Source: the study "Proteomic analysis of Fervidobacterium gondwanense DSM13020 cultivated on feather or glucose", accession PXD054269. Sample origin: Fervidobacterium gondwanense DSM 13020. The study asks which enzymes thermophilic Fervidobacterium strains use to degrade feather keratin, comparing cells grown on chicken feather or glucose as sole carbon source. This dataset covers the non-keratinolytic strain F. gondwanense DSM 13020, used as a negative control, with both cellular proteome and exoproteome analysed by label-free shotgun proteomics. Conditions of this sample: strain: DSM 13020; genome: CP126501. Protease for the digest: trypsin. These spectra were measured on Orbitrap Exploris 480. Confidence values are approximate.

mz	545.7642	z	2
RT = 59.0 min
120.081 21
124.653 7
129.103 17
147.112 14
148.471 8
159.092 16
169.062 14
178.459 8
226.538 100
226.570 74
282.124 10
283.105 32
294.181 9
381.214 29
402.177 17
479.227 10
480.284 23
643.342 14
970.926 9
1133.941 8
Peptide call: EGNFYVSFK, 99%
Modified residues: none; Share of listed intensity explained: 39%; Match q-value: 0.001; Precursor neutral mass: 1089.514 Da; Residues the ladder does not order: E1-F4
Ions assigned: y1 at 147.11, y2 at 294.18, y3 at 381.21, y4 at 480.28, y5 at 643.34, y1-18 at 129.10, b2-18 at 169.06, b3-18 at 283.11, immonium F at 120.08